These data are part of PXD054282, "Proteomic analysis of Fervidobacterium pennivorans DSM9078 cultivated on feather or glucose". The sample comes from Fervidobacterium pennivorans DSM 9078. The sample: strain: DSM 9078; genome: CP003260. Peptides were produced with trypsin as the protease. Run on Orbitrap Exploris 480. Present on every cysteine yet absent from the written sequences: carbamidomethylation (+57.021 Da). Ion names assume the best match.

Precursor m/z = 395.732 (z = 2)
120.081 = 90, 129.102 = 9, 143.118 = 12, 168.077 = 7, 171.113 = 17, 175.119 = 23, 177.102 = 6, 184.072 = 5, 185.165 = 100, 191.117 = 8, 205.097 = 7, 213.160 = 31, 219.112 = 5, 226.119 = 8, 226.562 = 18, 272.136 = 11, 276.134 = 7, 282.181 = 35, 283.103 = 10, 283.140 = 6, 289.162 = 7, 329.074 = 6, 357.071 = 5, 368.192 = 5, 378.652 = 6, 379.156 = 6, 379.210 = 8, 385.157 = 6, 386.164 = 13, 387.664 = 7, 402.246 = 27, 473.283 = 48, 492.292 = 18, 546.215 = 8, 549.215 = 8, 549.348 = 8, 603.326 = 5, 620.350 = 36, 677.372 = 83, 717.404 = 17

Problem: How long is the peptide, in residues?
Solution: 7 residues.

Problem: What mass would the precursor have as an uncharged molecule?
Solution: 789.449 Da, where the mass equals 2 times (m/z − 1.00728).

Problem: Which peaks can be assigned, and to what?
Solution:
mz,ion
175.119,y1
289.162,y2
402.246,y3
473.283,y4
620.350,y5
677.372,y6
171.113,b2
272.136,y2-NH3
603.326,y5-NH3
143.118,a2
177.102,int(GF-CO)
191.117,int(FA-CO)
205.097,int(GF)
219.112,int(FA)
276.134,int(GFA)
120.081,immonium F

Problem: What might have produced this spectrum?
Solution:
- LGFAINR (99%)

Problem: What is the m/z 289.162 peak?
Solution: Assignment for m/z 289.162: y2, i.e. the last 2 residues (NR), charge 1+.

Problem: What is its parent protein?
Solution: Small ribosomal subunit protein uS4 (rpsD, H9UD70), residues 107 to 113.

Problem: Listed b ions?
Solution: b2.